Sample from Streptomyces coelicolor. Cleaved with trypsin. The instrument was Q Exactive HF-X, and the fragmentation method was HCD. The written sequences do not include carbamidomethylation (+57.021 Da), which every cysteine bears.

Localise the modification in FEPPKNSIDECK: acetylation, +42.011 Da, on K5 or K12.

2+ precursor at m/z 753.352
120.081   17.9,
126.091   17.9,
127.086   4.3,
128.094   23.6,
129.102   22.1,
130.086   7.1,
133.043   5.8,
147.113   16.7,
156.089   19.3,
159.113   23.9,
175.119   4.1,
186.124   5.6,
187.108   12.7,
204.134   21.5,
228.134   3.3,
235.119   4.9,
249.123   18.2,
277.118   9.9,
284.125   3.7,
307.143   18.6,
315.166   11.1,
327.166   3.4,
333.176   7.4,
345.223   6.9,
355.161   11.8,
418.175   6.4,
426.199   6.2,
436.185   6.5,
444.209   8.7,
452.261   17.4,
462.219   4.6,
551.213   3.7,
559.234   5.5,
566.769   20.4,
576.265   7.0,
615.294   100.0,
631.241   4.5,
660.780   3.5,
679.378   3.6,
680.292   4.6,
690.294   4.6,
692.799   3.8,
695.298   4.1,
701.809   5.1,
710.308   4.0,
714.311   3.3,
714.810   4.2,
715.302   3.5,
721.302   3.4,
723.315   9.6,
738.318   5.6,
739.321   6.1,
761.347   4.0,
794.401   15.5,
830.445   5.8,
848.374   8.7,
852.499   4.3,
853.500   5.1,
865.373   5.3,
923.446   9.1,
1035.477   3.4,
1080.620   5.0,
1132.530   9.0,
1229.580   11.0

It sits on K5: FEPPK(+42.01)NSIDECK. A fit to y1 at 147.113, y2 at 307.143 and y3 at 436.185 is obtained with K5 and not with K12.

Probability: 99%
Peak labels:
147.113	y1
307.143	y2
436.185	y3
551.213	y4
865.373	y7
1035.477	y8
1132.530	y9
566.769	y9++
1229.580	y10
615.294	y10++
277.118	b2
680.292	b11++
129.102	y1-H2O
130.086	y1-NH3
418.175	y3-H2O
249.123	a2
315.166	int(NSI)
679.378	int(PPK(+42.01)NSI)
120.081	Imm-F
126.091	Imm-K(ac)-NH3
133.043	Imm-C(cam)